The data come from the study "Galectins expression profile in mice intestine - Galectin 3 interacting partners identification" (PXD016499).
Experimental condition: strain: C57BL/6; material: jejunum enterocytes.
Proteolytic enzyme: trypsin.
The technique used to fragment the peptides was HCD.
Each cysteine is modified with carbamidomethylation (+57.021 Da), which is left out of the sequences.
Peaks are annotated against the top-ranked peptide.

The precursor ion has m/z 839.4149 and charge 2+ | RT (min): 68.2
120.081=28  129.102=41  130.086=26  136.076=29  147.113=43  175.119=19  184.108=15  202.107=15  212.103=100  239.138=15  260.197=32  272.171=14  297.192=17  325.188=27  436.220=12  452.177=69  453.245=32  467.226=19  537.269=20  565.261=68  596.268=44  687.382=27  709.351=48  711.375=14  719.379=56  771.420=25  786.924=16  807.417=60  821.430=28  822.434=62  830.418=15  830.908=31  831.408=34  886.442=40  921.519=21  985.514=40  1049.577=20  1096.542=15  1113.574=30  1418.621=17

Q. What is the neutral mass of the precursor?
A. Neutral mass = 2 × (m/z − 1.00728) = 1676.815 Da.

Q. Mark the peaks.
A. y1 +K (147.11), y2 +L (260.20), y6 (771.42), y7 +D (886.44), y8 +V (985.51), y9 +Q (1113.57), y12^2 +PNL (719.38), b4 (452.18), b5 +L (565.26), y1-H2O (129.10), y1-NH3 (130.09), y8-CH4SO (921.52), y9-CH4SO (1049.58), y9-NH3 (1096.54), y12-CH4SO^2 (687.38), a5 (537.27), p-CH4SO^2 (807.42), p-H2O^2 (830.42), p-NH3^2 (830.91), int PN-CO (184.11), int PN (212.10), int PNL (325.19), int PNLQ (453.25), p-NH3^2 iso1 (831.41)

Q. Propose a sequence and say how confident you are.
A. {"[Gln->pyro-Glu]-QEPNLQVDHM[Oxidation]NLLK": "99%"}